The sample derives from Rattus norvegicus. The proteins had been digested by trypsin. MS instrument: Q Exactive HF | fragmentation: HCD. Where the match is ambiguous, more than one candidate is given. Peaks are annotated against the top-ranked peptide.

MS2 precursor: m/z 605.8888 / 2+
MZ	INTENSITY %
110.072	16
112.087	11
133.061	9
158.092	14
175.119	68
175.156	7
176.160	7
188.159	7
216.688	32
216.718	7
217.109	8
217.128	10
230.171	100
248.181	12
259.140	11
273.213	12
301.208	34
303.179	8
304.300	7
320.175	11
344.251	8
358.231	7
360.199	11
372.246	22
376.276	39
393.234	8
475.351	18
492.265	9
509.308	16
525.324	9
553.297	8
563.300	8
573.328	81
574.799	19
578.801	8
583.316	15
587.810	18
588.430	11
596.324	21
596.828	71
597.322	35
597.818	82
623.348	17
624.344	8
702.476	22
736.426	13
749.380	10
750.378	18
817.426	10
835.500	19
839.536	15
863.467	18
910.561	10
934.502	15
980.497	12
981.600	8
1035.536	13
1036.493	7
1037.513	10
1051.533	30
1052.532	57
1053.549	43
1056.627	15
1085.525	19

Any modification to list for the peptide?
Yes, the peptide is modified: a TMT 6/10/11-plex tag on the N-terminus and a TMT 6/10/11-plex tag on K7.

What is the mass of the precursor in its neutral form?
The expression (m/z − 1.00728) × 2 evaluates to 1209.763 Da.

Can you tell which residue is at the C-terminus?
Lysine, i.e. K.

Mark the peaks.
110.072: H immonium
230.171: intact tag
273.213: a(1)
301.208: b(1)
344.251: a(2)
360.199: b(5)-NH3++
372.246: b(2)
376.276: y(1)
475.351: y(2)
509.308: b(3)
588.430: y(3)
623.348: b(4)
702.476: y(4)
736.426: b(5)
835.500: b(6)
839.536: y(5)
910.561: y(6)

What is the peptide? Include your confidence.
1. [TMT6plex]-AAHNLVK[TMT6plex] | 99%

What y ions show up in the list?
y1, y2, y3, y4, y5 and y6.

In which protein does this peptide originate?
ATP-dependent 6-phosphofructokinase, muscle type (Pfkm, P47858), residues 101 to 107.

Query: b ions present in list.
b1, b2, b3, b4, b5 and b6.